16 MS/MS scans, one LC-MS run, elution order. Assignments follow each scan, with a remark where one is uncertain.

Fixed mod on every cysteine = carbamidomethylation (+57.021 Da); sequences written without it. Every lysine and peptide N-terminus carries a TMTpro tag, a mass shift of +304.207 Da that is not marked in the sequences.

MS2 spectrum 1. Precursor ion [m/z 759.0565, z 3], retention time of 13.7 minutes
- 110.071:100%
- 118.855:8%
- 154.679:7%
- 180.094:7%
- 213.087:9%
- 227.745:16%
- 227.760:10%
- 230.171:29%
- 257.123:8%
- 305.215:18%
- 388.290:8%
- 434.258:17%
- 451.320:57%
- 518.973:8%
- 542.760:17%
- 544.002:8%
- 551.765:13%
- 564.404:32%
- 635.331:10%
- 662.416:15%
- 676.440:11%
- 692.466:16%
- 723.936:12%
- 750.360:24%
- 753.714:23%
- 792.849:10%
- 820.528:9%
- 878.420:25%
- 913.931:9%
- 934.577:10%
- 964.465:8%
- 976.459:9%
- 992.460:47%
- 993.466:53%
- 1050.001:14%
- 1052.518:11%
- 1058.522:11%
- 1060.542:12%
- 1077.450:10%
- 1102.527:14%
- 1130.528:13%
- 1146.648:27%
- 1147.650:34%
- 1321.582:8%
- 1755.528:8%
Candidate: ENSDQNHPDNQQLK [confident, 99%]
Peak identities: 110.071: immonium H | 213.087: internal-PD | 257.123: internal-QQ | 305.215: whole tag | 434.258: b1 | 451.320: y1 | 564.404: y2 | 635.331: b3 | 692.466: y3 | 750.360: b4 | 820.528: y4 | 878.420: b5 | 934.577: y5 | 964.465: a6 | 992.460: b6 | 993.466: b6 M+1 | 1146.648: y7 | 1147.650: y7 M+1

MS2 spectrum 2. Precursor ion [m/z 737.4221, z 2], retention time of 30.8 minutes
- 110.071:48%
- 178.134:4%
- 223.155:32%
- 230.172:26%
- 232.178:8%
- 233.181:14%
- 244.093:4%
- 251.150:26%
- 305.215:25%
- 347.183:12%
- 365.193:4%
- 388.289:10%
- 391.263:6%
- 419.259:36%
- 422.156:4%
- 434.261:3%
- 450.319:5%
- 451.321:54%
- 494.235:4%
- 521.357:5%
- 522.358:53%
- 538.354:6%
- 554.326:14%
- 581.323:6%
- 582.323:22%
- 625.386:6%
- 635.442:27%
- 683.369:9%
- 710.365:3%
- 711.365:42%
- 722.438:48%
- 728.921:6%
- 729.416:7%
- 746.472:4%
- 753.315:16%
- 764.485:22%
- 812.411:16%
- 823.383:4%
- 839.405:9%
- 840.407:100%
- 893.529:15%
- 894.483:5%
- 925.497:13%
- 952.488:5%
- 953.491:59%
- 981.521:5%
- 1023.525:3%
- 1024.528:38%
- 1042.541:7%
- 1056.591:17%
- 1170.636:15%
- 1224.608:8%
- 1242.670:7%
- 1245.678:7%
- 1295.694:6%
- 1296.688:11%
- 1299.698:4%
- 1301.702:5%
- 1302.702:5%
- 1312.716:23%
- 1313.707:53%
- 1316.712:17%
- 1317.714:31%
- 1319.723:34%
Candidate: EFEELAK [fairly confident, 90%]
Peak identities: 305.215: whole tag | 434.261: b1 | 451.321: y1 | 522.358: y2 | 581.323: b2 | 635.442: y3 | 710.365: b3 | 728.921: precursor-NH3^2+ | 746.472: y4-H2O | 764.485: y4 | 839.405: b4 | 893.529: y5 | 952.488: b5 | 1023.525: b6

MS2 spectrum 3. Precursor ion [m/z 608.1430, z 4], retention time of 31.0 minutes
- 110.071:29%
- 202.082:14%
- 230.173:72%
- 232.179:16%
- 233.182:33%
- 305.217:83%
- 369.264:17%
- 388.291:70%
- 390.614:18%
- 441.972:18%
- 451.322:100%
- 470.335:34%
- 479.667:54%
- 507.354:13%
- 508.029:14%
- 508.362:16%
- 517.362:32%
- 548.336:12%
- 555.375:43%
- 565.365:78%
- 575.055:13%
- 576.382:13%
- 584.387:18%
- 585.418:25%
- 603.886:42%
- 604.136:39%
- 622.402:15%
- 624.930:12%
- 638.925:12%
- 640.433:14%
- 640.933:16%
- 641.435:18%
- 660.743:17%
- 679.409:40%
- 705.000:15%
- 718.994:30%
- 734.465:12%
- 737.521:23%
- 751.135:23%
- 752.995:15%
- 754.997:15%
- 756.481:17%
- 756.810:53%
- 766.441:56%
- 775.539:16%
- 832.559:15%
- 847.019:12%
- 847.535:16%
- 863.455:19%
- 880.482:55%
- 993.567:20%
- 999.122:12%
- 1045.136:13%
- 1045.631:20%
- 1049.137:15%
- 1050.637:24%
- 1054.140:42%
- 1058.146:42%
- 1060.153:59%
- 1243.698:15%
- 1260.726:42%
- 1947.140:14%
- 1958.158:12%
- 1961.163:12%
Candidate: KKPGLLNSNNK [confident, 99%]
Peak identities: 202.082: internal-NS | 305.217: whole tag | 369.264: b1^2+ | 390.614: b2^3+ | 441.972: b4^3+ | 451.322: y1 | 479.667: b5^3+ | 517.362: b6^3+ | 548.336: y2-NH3 | 555.375: b7^3+ | 565.365: y2 | 584.387: b8^3+ | 585.418: b2^2+ | 603.886: precursor-NH3^4+ | 604.136: precursor-NH3^4+ M+1 | 622.402: b9^3+ | 679.409: y3 | 718.994: b5^2+ | 737.521: b1 | 766.441: y4 | 775.539: b6^2+ | 832.559: b7^2+ | 847.019: y10^2+ | 863.455: y5-NH3 | 880.482: y5 | 993.567: y6 | 1243.698: y9-NH3 | 1260.726: y9

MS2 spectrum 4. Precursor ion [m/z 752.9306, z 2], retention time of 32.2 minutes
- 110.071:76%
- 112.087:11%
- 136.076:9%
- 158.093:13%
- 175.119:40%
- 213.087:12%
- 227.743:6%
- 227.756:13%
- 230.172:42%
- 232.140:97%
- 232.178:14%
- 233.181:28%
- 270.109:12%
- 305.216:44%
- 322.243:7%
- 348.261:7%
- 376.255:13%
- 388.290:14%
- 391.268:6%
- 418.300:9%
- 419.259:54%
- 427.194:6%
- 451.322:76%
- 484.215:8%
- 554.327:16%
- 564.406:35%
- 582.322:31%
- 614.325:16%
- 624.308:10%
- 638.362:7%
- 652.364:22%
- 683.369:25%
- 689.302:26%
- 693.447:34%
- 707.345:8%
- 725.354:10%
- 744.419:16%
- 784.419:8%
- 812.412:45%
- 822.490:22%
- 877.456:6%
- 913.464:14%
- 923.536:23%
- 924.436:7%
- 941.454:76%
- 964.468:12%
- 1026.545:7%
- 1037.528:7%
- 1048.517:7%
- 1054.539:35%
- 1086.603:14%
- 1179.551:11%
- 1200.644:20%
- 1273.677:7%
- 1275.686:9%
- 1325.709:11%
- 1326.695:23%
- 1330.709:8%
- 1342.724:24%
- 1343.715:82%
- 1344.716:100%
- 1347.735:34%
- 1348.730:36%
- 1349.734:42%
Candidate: NYTEELK [confident, 99%]
Peak identities: 136.076: immonium Y | 305.216: whole tag | 419.259: b1 | 451.322: y1 | 554.327: a2 | 564.406: y2 | 582.322: b2 | 683.369: b3 | 693.447: y3 | 744.419: precursor-NH3^2+ | 784.419: a4 | 812.412: b4 | 822.490: y4 | 913.464: a5 | 923.536: y5 | 924.436: b5-NH3 | 941.454: b5 | 1026.545: a6 | 1054.539: b6 | 1086.603: y6

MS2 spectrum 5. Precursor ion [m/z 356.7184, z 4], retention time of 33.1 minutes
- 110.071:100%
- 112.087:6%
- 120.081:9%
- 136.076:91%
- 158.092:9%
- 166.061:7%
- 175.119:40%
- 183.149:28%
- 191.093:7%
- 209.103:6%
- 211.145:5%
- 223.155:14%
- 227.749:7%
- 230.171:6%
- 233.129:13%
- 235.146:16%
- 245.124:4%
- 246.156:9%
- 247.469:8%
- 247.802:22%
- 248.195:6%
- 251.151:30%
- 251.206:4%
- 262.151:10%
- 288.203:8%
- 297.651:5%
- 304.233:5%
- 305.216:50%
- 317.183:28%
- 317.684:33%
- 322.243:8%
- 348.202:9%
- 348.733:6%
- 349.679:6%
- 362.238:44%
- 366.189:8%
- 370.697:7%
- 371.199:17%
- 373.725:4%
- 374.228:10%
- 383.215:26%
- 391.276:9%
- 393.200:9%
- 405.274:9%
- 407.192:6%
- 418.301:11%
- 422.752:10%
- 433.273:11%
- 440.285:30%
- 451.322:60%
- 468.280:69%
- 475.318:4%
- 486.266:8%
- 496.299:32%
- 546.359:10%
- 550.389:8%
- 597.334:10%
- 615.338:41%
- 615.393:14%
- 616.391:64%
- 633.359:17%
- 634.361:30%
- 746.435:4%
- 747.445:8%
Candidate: YIPLHLHAR [confident, 99%]
Peak identities: 110.071: immonium H | 112.087: immonium R-NH3 | 136.076: immonium Y | 158.092: y1-NH3 | 175.119: y1 | 246.156: y2 | 305.216: whole tag | 317.183: y5^2+ | 348.202: internal-PLH | 366.189: y3-NH3 | 373.725: y6^2+ | 383.215: y3 | 440.285: a1 | 468.280: b1 | 496.299: y4 | 633.359: y5 | 746.435: y6

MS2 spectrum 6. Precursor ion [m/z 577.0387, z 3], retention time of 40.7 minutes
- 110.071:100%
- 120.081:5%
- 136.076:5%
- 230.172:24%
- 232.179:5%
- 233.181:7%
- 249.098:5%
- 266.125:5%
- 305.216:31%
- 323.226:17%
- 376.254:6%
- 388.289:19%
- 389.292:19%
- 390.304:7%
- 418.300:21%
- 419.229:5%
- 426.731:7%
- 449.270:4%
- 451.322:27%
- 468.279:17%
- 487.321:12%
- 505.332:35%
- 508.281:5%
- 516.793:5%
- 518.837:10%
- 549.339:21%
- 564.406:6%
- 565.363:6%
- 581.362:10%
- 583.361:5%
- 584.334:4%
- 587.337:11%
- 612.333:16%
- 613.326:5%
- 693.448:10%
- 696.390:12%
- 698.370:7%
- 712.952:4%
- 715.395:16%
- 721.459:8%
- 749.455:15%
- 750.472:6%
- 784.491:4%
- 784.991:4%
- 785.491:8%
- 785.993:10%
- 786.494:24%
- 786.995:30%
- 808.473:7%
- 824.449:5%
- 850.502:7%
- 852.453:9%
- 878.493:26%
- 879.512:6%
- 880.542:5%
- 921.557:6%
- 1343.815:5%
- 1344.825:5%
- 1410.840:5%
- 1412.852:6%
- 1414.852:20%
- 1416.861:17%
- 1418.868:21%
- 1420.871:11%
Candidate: AKLDELK [leaning, 75%]; or AKIDEIK [doubtful, 15%]
The sequence fits with Ile and with Leu.
Peak identities under the best match: 305.216: whole tag | 376.254: b1 | 451.322: y1 | 518.837: b4^2+ | 564.406: y2 | 583.361: b5^2+ | 693.448: y3 | 808.473: y4 | 921.557: y5

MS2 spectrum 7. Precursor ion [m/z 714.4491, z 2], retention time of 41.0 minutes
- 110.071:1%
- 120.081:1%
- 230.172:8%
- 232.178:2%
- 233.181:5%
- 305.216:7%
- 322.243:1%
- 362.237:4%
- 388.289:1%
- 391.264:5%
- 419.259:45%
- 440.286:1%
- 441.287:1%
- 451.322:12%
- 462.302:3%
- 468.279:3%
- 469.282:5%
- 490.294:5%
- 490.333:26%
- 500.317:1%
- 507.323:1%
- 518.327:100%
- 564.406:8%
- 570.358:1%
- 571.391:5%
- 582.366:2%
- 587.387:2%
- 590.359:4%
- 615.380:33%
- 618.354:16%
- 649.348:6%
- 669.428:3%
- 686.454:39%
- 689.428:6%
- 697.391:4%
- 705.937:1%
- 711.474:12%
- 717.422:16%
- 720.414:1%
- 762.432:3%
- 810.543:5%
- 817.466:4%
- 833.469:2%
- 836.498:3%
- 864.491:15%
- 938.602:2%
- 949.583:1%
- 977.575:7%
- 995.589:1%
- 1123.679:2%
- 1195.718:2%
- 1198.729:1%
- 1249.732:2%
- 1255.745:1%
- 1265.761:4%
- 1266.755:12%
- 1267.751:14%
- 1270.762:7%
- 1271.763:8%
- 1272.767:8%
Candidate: GQQVFLK [confident, 99%]
Peak identities: 120.081: immonium F | 305.216: whole tag | 362.237: b1 | 451.322: y1 | 462.302: a2 | 490.294: b2 | 564.406: y2 | 590.359: a3 | 618.354: b3 | 689.428: a4 | 705.937: precursor-NH3^2+ | 711.474: y3 | 717.422: b4 | 810.543: y4 | 836.498: a5 | 864.491: b5 | 938.602: y5 | 949.583: a6 | 977.575: b6

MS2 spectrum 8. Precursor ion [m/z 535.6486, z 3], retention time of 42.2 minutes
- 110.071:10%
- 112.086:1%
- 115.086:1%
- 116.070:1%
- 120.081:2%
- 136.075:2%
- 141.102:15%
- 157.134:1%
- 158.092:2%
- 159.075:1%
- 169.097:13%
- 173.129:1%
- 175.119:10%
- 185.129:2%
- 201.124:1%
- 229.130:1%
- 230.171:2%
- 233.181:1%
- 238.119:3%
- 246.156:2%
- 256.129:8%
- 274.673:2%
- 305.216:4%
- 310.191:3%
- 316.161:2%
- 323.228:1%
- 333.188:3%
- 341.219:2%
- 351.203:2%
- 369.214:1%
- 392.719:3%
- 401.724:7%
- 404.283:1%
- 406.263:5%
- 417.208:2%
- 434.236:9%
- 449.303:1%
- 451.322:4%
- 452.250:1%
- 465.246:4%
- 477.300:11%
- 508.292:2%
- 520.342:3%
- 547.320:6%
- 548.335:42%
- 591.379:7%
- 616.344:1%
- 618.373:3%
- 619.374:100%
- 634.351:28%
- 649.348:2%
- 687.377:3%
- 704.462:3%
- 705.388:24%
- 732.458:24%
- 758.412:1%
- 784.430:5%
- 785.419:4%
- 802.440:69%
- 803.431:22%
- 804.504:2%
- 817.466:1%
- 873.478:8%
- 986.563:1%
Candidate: TAAALAPASLTSAR [confident, 99%]
Peak identities: 112.086: immonium R-NH3 | 141.102: internal-AP-CO | 157.134: internal-AL-CO | 158.092: y1-NH3 | 159.075: internal-AS | 169.097: internal-AP | 173.129: internal-SL-CO | 175.119: y1 | 185.129: internal-AL | 201.124: internal-SL | 229.130: y2-NH3 | 238.119: internal-PAS-H2O | 246.156: y2 | 256.129: internal-PAS | 305.216: whole tag | 316.161: y3-NH3 | 333.188: y3 | 369.214: internal-PASL | 392.719: y8-H2O^2+ | 401.724: y8^2+ | 406.263: b1 | 417.208: y4-NH3 | 434.236: y4 | 449.303: a2 | 477.300: b2 | 520.342: a3 | 547.320: y5 | 548.335: b3 | 591.379: a4 | 616.344: y6-H2O | 619.374: b4 | 634.351: y6 | 687.377: y7-H2O | 704.462: a5 | 705.388: y7 | 732.458: b5 | 784.430: y8-H2O | 785.419: y8-NH3 | 802.440: y8 | 873.478: y9 | 986.563: y10

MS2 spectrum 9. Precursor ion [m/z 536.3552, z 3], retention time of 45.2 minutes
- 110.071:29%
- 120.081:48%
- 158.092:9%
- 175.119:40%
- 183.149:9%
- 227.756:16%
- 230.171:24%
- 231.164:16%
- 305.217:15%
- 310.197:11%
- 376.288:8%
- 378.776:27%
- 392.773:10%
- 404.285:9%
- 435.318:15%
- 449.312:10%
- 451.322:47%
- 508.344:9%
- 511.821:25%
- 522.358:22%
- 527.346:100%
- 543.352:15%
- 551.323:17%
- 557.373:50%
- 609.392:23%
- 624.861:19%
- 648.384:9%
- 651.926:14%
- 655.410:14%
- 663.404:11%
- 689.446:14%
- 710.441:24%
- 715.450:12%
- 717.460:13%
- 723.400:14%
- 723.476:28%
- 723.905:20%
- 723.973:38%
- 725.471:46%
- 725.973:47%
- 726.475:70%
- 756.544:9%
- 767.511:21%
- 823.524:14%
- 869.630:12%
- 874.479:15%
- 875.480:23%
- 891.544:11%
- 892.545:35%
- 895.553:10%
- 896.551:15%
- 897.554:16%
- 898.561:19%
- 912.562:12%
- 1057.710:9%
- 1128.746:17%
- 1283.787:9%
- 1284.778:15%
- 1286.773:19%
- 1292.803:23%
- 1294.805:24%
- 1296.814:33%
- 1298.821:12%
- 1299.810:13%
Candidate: RIPIITSAK [confident, 99%]
Peak identities: 231.164: b1^2+ | 305.217: whole tag | 392.773: b4^2+ | 449.312: b5^2+ | 451.322: y1 | 522.358: y2 | 543.352: b7^2+ | 557.373: b2-NH3 | 609.392: y3 | 710.441: y4 | 767.511: b4-NH3 | 823.524: y5 | 1128.746: y8-H2O

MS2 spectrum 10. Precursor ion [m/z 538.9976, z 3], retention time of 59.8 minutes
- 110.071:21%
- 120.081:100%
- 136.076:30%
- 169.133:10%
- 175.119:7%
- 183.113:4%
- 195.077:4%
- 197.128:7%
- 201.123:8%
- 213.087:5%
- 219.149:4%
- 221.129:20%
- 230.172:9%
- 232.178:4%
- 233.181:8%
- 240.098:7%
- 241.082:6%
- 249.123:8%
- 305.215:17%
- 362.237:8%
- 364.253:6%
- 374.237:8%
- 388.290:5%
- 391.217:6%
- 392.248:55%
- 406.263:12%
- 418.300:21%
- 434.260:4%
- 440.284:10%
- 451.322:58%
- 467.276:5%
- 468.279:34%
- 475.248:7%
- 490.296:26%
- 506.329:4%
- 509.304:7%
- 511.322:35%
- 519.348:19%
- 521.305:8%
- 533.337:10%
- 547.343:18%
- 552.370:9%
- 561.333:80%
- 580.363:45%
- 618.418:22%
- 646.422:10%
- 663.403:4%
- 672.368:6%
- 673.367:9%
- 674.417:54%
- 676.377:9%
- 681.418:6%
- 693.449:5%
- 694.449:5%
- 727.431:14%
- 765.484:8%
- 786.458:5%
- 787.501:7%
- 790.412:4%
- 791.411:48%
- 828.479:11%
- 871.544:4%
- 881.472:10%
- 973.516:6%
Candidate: GQALITFEK [confident, 99%]
Peak identities: 120.081: immonium F | 221.129: internal-TF-CO | 249.123: internal-TF | 305.215: whole tag | 362.237: b1 | 451.322: y1 | 490.296: b2 | 533.337: a3 | 561.333: b3 | 580.363: y2 | 646.422: a4 | 674.417: b4 | 727.431: y3 | 787.501: b5 | 828.479: y4

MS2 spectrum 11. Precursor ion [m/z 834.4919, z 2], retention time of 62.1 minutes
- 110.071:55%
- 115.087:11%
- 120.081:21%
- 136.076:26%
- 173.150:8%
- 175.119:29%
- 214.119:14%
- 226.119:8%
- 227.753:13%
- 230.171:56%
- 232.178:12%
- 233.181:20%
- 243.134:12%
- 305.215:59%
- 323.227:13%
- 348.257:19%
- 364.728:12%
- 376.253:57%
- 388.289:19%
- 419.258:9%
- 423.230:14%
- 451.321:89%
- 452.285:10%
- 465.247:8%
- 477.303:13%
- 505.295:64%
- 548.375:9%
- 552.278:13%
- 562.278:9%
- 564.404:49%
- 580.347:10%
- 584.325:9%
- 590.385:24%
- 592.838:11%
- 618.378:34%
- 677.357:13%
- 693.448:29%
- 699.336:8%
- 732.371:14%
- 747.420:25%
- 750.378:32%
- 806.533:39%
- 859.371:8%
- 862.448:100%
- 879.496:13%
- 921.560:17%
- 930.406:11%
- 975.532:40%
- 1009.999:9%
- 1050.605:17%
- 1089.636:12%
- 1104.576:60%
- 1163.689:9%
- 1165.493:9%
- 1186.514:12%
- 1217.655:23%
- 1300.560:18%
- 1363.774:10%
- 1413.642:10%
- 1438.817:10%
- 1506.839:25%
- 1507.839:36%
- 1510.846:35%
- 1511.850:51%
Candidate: AEIEDLELK [confident, 99%]
Peak identities: 243.134: internal-EI | 305.215: whole tag | 348.257: a1 | 376.253: b1 | 451.321: y1 | 477.303: a2 | 505.295: b2 | 564.404: y2 | 590.385: a3 | 618.378: b3 | 693.448: y3 | 747.420: b4 | 806.533: y4 | 862.448: b5 | 921.560: y5 | 975.532: b6 | 1050.605: y6 | 1104.576: b7 | 1163.689: y7 | 1217.655: b8

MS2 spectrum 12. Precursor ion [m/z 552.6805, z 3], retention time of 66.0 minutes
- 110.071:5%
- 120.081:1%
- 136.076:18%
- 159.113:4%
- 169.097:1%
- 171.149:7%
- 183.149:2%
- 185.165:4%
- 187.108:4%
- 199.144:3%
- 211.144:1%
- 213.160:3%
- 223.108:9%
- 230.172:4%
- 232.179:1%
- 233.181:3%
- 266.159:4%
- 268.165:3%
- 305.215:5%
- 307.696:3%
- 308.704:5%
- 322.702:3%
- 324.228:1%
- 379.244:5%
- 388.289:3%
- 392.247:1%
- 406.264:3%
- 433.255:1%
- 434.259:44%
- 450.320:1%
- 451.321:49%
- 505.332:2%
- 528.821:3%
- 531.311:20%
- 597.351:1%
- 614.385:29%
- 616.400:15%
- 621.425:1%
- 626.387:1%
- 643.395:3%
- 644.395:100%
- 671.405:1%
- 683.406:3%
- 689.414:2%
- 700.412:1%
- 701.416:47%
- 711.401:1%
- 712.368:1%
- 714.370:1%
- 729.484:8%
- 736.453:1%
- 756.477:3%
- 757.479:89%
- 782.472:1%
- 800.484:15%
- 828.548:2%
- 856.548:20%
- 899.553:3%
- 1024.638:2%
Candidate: EPILVVSYK [confident, 99%]
Peak identities: 136.076: immonium Y | 159.113: internal-VS-CO | 169.097: internal-VS-H2O | 171.149: internal-VV-CO | 183.149: internal-PI-CO | 185.165: internal-LV-CO | 187.108: internal-VS | 199.144: internal-VV | 211.144: internal-PI | 213.160: internal-LV | 305.215: whole tag | 307.696: y2^2+ | 324.228: internal-PIL | 406.264: a1 | 434.259: b1 | 451.321: y1 | 531.311: b2 | 614.385: y2 | 616.400: a3 | 626.387: b3-H2O | 644.395: b3 | 683.406: y3-H2O | 701.416: y3 | 729.484: a4 | 757.479: b4 | 782.472: y4-H2O | 800.484: y4 | 828.548: a5 | 856.548: b5 | 899.553: y5 | 1024.638: b7-H2O

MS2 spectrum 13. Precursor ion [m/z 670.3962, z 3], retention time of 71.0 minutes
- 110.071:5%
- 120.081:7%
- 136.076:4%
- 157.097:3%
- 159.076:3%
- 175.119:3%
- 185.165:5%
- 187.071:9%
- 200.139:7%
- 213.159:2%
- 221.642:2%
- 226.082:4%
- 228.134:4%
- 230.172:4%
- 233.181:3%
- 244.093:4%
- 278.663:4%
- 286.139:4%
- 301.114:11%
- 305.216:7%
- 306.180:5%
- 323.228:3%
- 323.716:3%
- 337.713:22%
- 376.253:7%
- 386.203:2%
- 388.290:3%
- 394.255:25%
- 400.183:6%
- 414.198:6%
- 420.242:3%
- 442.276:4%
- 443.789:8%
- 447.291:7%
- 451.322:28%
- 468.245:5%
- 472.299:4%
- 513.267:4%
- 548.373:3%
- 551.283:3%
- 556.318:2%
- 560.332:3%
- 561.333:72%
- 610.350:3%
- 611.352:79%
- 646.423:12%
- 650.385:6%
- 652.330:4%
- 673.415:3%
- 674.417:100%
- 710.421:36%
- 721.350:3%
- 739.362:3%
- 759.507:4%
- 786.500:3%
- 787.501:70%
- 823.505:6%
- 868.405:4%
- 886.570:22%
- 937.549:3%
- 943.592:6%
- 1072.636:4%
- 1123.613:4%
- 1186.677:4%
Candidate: AANILVGENLVCK [confident, 99%]
Peak identities: 157.097: internal-VG | 159.076: internal-GE-CO | 185.165: internal-LV-CO | 187.071: internal-GE | 200.139: internal-NI-CO | 213.159: internal-LV | 226.082: internal-EN-H2O | 228.134: internal-NI | 244.093: internal-EN | 286.139: internal-VGE | 301.114: internal-GEN | 305.216: whole tag | 306.180: y2^2+ | 376.253: b1 | 400.183: internal-VGEN | 414.198: internal-GENL | 447.291: b2 | 451.322: y1 | 561.333: b3 | 611.352: y2 | 646.423: a4 | 674.417: b4 | 710.421: y3 | 759.507: a5 | 787.501: b5 | 823.505: y4 | 886.570: b6 | 937.549: y5 | 943.592: b7 | 1072.636: b8 | 1123.613: y7 | 1186.677: b9

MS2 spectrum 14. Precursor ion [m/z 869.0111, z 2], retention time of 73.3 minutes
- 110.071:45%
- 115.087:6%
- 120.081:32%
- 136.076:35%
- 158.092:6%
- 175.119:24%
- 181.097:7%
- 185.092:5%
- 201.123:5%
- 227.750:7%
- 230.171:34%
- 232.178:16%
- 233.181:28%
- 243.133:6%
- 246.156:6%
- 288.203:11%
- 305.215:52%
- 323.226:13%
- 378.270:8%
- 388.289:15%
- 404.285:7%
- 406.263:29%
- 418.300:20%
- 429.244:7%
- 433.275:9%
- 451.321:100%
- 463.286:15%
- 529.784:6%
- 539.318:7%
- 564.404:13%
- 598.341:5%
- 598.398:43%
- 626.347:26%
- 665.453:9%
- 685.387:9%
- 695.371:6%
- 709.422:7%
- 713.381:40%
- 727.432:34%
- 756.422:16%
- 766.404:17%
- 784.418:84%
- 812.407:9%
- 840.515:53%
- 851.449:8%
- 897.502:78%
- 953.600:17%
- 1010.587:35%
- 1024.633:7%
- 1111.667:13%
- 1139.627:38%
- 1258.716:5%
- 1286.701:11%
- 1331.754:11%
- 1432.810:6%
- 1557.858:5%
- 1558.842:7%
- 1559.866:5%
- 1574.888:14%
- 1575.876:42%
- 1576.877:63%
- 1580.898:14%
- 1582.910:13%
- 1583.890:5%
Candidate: TGYSAILEFK [confident, 99%]
Peak identities: 120.081: immonium F | 136.076: immonium Y | 243.133: internal-LE | 305.215: whole tag | 378.270: a1 | 406.263: b1 | 451.321: y1 | 463.286: b2 | 626.347: b3 | 685.387: a4 | 695.371: b4-H2O | 709.422: y3-H2O | 713.381: b4 | 727.432: y3 | 756.422: a5 | 766.404: b5-H2O | 784.418: b5 | 840.515: y4 | 897.502: b6 | 953.600: y5 | 1010.587: b7 | 1024.633: y6 | 1111.667: y7 | 1139.627: b8 | 1286.701: b9 | 1331.754: y9

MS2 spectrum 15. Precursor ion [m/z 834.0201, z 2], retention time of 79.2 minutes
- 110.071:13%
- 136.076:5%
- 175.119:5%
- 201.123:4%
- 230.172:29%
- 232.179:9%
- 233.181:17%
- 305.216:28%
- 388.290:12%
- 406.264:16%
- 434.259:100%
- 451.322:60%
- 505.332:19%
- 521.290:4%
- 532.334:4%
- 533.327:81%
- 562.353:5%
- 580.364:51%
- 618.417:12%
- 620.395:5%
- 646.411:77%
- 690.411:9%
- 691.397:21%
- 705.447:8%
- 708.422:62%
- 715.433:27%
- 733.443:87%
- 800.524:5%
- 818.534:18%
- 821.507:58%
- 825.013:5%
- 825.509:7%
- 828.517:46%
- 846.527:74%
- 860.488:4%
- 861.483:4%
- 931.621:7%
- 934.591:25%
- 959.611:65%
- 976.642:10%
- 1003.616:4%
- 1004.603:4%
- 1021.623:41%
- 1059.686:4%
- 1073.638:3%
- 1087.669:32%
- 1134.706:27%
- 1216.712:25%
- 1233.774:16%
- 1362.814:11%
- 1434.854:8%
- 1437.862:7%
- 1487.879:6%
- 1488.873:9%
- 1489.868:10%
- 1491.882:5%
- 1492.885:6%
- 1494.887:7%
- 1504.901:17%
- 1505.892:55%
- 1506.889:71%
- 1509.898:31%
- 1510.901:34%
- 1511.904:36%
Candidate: EVLSLLQEK [confident, 99%]
Peak identities: 201.123: internal-LS | 305.216: whole tag | 406.264: a1 | 434.259: b1 | 451.322: y1 | 505.332: a2 | 533.327: b2 | 562.353: y2-H2O | 580.364: y2 | 618.417: a3 | 646.411: b3 | 690.411: y3-H2O | 691.397: y3-NH3 | 705.447: a4 | 708.422: y3 | 715.433: b4-H2O | 733.443: b4 | 818.534: a5 | 821.507: y4 | 825.013: precursor-H2O^2+ | 825.509: precursor-NH3^2+ | 828.517: b5-H2O | 846.527: b5 | 931.621: a6 | 934.591: y5 | 959.611: b6 | 1003.616: y6-H2O | 1004.603: y6-NH3 | 1021.623: y6 | 1087.669: b7 | 1134.706: y7 | 1216.712: b8 | 1233.774: y8

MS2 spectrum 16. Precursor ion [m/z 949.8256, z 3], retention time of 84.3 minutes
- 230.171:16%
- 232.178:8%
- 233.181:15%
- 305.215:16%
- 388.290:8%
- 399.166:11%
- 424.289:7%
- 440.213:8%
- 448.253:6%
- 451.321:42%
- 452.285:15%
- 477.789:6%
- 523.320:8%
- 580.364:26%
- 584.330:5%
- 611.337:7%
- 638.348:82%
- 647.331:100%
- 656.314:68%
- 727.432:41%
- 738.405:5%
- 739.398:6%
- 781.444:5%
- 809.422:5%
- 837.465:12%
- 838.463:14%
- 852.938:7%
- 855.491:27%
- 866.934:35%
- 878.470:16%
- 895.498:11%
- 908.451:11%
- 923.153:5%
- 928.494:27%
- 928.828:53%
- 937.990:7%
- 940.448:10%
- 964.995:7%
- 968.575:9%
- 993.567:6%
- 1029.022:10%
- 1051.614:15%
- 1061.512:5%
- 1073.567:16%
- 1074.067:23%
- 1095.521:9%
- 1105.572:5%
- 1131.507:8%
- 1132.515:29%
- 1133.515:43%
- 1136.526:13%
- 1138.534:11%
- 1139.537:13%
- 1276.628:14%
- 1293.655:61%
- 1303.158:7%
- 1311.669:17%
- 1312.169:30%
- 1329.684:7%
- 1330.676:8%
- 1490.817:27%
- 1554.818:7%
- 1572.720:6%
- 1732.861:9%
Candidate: FADTRPWDPLNDM(ox)IQFEK [confident, 99%]
Peak identities: 305.215: whole tag | 399.166: internal-PWD | 424.289: a1 | 440.213: internal-DPLN | 448.253: b5^2+ | 451.321: y1 | 452.285: b1 | 523.320: b2 | 580.364: y2 | 638.348: b3 | 647.331: b8^2+ | 727.432: y3 | 739.398: b4 | 809.422: b11^2+ | 838.463: y4-NH3 | 855.491: y4 | 866.934: b12^2+ | 878.470: b5-NH3 | 895.498: b5 | 928.494: precursor-CH4SO^3+ | 928.828: precursor-CH4SO^3+ M+1 | 940.448: b13^2+ | 968.575: y5 | 1051.614: y6-CH4SO | 1073.567: y15-CH4SO^2+ | 1074.067: y15-CH4SO^2+ M+1 | 1105.572: y15^2+ | 1276.628: b8-NH3 | 1293.655: b8 | 1490.817: y10-CH4SO | 1554.818: y10 | 1732.861: b12

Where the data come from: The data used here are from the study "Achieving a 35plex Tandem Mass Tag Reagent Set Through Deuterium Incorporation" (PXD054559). The biological material was derived from Homo sapiens. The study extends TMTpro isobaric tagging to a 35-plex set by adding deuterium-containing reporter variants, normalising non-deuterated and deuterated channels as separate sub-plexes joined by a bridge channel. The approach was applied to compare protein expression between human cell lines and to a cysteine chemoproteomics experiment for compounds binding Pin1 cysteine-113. Conditions of this sample: material: cells. The peptides result from digestion with trypsin. Fragmentation mode: HCD.